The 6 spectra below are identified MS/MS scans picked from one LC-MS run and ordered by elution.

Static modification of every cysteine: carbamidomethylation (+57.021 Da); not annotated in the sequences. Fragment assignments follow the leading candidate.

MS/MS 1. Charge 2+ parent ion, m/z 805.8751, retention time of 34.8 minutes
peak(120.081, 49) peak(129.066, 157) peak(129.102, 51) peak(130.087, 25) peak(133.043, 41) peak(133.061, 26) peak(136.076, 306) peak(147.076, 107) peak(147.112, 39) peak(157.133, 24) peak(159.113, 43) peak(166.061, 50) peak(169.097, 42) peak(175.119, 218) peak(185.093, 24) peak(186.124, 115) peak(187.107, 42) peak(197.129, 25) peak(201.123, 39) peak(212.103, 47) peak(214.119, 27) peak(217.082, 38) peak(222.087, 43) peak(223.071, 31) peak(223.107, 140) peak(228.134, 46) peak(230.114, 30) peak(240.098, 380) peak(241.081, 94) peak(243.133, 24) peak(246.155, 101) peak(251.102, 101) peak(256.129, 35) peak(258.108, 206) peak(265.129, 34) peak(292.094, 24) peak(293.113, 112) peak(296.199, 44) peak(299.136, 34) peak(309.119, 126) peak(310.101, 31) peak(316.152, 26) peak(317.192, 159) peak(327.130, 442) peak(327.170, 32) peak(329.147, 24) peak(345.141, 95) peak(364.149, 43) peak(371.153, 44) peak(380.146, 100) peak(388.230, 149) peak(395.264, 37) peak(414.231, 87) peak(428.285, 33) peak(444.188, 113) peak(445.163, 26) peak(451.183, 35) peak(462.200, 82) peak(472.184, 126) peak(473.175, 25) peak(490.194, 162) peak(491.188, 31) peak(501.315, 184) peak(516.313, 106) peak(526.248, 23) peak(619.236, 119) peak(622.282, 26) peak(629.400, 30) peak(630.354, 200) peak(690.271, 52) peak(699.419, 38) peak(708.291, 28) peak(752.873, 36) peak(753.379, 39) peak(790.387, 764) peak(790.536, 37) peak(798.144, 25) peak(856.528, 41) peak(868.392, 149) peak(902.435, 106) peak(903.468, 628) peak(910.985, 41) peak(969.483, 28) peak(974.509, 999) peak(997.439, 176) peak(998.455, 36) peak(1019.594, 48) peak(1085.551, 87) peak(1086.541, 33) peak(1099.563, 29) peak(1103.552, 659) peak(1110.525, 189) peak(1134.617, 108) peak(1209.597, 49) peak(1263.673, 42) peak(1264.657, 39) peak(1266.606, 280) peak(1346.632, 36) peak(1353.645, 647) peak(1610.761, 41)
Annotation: 133.043 is C(cam) immonium, 136.076 is Y immonium, 175.119 is y1, 214.119 is internal AAA, 223.107 is internal SY-CO, 230.114 is a2, 240.098 is b2-H2O, 241.081 is b2-NH3, 243.133 is internal EL, 246.155 is y2, 251.102 is internal SY, 258.108 is b2, 293.113 is internal YE, 317.192 is y3, 327.130 is b3-H2O, 345.141 is b3, 364.149 is internal YEA, 380.146 is internal SYE, 388.230 is y4, 451.183 is internal SYEA, 490.194 is b4-H2O, 501.315 is y5, 619.236 is b5-H2O, 630.354 is y6, 690.271 is b6-H2O, 708.291 is b6, 790.387 is y7, 903.468 is y8, 974.509 is y9, 1085.551 is y10-H2O, 1103.552 is y10, 1266.606 is y11, 1353.645 is y12
Peptide call: EQSYEALCELAAAR - 99%
Formula: C67H107N19O25S
From protein: Spectrin beta chain, non-erythrocytic 2 (SPTBN2, O15020)
Protein's organism: Homo sapiens
Stretches of unproven order: E1-Q2
Looks chimeric with: SVSEVIEGYEIACR/2 at m/z 806.38, with 187.107 is b2, 868.392 is y7, 997.439 is y8, 1110.525 is y9, 1209.597 is y10

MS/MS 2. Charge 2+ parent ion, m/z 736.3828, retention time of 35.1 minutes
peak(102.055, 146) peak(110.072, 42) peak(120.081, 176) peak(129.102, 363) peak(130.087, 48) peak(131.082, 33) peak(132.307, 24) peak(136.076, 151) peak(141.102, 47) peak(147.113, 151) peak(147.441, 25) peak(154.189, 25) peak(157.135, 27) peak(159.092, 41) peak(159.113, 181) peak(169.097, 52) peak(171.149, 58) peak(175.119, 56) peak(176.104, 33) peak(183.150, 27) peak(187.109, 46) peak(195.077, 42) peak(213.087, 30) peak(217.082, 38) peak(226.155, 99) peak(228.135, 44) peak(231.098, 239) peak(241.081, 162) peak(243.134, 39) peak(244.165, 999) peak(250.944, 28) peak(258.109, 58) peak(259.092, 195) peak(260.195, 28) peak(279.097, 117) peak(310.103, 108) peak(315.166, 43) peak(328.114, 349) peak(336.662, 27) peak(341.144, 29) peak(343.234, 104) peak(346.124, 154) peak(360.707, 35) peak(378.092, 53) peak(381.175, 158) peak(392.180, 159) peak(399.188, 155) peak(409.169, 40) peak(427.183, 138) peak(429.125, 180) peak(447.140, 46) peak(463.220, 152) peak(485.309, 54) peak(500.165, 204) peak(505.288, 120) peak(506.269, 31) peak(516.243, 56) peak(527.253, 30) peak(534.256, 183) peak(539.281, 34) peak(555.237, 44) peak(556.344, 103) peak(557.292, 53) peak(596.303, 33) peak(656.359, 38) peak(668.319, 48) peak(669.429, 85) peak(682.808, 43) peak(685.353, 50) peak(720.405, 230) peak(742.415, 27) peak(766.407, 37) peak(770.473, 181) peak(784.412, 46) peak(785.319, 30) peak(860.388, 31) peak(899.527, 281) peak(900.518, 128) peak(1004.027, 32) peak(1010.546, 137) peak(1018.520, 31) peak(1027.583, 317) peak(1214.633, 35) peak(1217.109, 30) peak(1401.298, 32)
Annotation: 102.055 is a1, 129.102 is y1-H2O, 130.087 is y1-NH3, 147.113 is y1, 159.113 is internal SV-CO, 169.097 is internal SV-H2O, 187.109 is internal SV, 217.082 is internal ES, 226.155 is y2-H2O, 228.135 is internal VQ, 231.098 is a2, 241.081 is b2-H2O, 244.165 is y2, 258.109 is internal QE, 259.092 is b2, 315.166 is internal SVQ, 328.114 is b3-H2O, 343.234 is y3, 346.124 is b3, 427.183 is b4-H2O, 485.309 is y5, 505.288 is y10-H2O++, 555.237 is b5-H2O, 556.344 is y6, 669.429 is y7, 770.473 is y8, 899.527 is y9, 1010.546 is y10-NH3, 1027.583 is y10
Peptide call: EESVQETLAAAVPK - 99%
Formula: C63H106N16O24
From protein: Huntingtin (HTT, P42858)
Protein's organism: Homo sapiens
Stretches of unproven order: none

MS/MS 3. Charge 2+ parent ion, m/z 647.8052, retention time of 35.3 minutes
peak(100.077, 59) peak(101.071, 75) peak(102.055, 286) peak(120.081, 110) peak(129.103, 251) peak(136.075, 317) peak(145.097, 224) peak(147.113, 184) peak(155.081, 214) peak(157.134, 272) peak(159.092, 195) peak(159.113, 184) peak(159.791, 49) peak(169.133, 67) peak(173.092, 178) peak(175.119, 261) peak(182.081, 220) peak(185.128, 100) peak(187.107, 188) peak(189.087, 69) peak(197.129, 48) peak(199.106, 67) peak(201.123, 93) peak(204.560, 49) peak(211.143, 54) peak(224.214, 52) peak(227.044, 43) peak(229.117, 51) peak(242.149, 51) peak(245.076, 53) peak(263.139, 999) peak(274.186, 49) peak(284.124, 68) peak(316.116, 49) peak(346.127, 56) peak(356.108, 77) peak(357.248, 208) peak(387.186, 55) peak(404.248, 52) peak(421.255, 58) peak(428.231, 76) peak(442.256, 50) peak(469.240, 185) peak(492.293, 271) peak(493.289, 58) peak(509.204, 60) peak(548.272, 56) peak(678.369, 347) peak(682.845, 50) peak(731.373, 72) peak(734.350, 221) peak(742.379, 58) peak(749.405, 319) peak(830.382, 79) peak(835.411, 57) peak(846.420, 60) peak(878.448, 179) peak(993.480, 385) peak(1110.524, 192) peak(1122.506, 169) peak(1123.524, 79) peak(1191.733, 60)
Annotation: 102.055 is E immonium, 120.081 is F immonium, 145.097 is a2, 155.081 is b2-H2O, 159.092 is W immonium, 173.092 is b2, 175.119 is y1, 274.186 is y2, 284.124 is b3-H2O, 421.255 is y3, 492.293 is y4, 678.369 is y5, 749.405 is y6, 878.448 is y7, 993.480 is y8, 1122.506 is y9
Peptide call: ATEDEAWAFVR - 99%
Formula: C58H83N15O19
From protein: Ribonuclease H1 (RNASEH1, O60930)
Protein's organism: Homo sapiens
Stretches of unproven order: A1-T2

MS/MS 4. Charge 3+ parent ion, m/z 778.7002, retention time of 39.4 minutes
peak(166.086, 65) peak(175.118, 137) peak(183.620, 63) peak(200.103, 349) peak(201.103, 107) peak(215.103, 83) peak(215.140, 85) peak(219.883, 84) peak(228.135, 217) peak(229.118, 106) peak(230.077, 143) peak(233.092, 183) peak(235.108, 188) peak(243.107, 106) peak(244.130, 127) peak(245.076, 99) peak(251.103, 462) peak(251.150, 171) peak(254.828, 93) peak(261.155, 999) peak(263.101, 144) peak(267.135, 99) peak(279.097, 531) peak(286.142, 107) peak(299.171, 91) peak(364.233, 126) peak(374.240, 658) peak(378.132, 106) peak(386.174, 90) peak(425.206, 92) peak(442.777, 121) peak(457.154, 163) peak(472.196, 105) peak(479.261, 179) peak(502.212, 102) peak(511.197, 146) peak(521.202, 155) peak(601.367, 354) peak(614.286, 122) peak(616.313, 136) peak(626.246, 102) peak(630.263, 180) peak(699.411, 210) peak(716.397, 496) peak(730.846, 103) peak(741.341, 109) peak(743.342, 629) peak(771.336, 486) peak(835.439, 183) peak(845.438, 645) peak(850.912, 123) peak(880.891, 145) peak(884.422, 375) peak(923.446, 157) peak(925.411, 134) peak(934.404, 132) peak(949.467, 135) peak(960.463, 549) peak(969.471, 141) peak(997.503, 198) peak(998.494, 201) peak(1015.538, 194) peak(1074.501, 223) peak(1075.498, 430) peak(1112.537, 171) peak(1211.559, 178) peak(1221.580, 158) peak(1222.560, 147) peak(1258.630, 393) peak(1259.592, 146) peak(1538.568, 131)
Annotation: 228.135 is internal NI, 229.118 is internal ID, 230.077 is internal DN, 235.108 is internal DF-CO, 243.107 is internal NQ, 244.130 is y2-NH3, 245.076 is internal DE, 251.103 is a2, 251.150 is internal IH, 261.155 is y2, 263.101 is internal DF, 279.097 is b2, 364.233 is internal IHI, 374.240 is y3, 378.132 is internal DFD, 386.174 is b6++, 479.261 is internal HIID, 521.202 is b4, 601.367 is y5, 716.397 is y6, 743.342 is a6, 771.336 is b6, 845.438 is y7, 850.912 is y14++, 884.422 is b7, 960.463 is y8, 997.503 is b8, 1075.498 is y9, 1112.537 is b9, 1222.560 is y10, 1259.592 is b10
Peptide call: YDNQIHIIDFDDEN(+0.98)NIINK - 95%
Formula: C102H152N26O37
From protein: EARP and GARP complex-interacting protein 1 (EIPR1, Q53HC9)
Protein's organism: Homo sapiens
Stretches of unproven order: Y1-D2, N3-Q4, N15-I16, N18-K19

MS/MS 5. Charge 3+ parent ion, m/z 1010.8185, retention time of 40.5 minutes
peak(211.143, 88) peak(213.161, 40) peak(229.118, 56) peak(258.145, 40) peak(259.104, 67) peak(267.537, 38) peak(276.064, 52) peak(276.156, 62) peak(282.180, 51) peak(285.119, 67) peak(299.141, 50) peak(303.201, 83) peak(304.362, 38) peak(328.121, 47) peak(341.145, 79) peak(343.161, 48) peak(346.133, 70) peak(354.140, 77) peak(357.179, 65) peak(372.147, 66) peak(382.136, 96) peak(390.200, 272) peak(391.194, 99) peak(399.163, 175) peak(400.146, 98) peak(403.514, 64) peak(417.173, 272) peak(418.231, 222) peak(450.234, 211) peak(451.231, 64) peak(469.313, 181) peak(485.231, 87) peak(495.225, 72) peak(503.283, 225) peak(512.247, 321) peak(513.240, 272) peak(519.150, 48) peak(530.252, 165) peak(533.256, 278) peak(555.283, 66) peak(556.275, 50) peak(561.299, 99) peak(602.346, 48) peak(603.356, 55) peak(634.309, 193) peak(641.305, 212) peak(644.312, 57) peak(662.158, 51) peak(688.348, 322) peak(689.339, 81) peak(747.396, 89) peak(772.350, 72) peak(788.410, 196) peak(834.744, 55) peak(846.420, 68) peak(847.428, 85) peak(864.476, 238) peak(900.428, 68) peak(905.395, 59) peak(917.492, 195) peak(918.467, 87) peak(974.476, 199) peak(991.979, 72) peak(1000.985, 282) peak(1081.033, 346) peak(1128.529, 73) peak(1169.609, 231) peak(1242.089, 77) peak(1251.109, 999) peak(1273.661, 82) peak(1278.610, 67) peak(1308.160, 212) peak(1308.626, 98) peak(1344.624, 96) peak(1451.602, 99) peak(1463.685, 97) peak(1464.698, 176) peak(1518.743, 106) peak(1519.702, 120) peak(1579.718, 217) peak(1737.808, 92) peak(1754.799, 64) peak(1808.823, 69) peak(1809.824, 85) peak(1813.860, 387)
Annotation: 211.143 is internal LP, 259.104 is b3, 282.180 is internal ALP, 303.201 is y3, 328.121 is b4-H2O, 341.145 is internal PQD, 346.133 is b4, 357.179 is internal ENL, 399.163 is b5-H2O, 400.146 is b5-NH3, 417.173 is b5, 418.231 is y4, 512.247 is b6-H2O, 513.240 is b6-NH3, 530.252 is b6, 533.256 is y5, 634.309 is y6, 747.396 is y7, 917.492 is y9, 1081.033 is y20++, 1242.089 is y23-H2O++, 1251.109 is y23++, 1273.661 is y12, 1463.685 is y28-NH3++, 1813.860 is y17
Peptide call: SGNSALPQDPLHPGCPENLEGILTN(+0.98)DVGK - 90%
Formula: C128H204N36O47S
From protein: Multidrug and toxin extrusion protein 1 (SLC47A1, Q96FL8)
Protein's organism: Homo sapiens
Stretches of unproven order: S1-N3, P7-D9, P10-H12, P13-E17, N18-E20, G21-I22, V27-K29

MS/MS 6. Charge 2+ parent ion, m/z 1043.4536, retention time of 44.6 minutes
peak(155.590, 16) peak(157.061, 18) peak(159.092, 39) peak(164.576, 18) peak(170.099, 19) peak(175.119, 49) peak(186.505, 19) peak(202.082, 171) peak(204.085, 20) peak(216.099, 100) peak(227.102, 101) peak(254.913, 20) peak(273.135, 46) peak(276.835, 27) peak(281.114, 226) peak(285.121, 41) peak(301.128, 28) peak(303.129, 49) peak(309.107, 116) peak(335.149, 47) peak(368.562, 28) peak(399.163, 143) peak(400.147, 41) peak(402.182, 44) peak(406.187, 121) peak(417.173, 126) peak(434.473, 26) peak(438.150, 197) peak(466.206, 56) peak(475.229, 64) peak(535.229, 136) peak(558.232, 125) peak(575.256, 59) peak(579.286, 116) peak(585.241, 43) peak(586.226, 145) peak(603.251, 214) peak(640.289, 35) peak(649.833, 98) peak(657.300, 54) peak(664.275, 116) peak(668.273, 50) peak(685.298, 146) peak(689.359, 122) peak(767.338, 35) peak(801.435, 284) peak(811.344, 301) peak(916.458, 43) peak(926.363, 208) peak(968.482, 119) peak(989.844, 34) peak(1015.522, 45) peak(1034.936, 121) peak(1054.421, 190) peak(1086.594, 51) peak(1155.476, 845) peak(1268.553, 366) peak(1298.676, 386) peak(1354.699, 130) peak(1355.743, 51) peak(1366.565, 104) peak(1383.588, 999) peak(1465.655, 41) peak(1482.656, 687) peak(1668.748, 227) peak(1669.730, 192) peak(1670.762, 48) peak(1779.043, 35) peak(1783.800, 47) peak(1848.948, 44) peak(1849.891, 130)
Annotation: 159.092 is W immonium, 175.119 is y1, 202.082 is b2, 216.099 is internal NT, 273.135 is internal NW-CO, 285.121 is b3-H2O, 301.128 is internal NW, 303.129 is b3, 335.149 is y2, 399.163 is b4-H2O, 400.147 is b4-NH3, 406.187 is y3, 417.173 is b4, 535.229 is y4, 575.256 is a5, 585.241 is b5-H2O, 586.226 is b5-NH3, 603.251 is b5, 664.275 is y5, 685.298 is b6-NH3, 811.344 is y6, 926.363 is y7, 1054.421 is y8, 1155.476 is y9, 1268.553 is y10, 1366.565 is y11-NH3, 1383.588 is y11, 1482.656 is y12, 1668.748 is y13
Peptide call: SNTNWVDITQDFEEACR at M+1 - 90%
Formula: C87H129N25O33S
From protein: N-alpha-acetyltransferase 35, NatC auxiliary subunit (NAA35, Q5VZE5)
Protein's organism: Homo sapiens
Stretches of unproven order: S1-N2

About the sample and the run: Sample from Homo sapiens. Conditions of this sample: run type: fraction series; strain: Hep3B; material: cells; health: hepatocellular carcinoma; method: Q Exactive, data-dependent LC-MS/MS; fraction: fraction 1. The fragmentation method was HCD.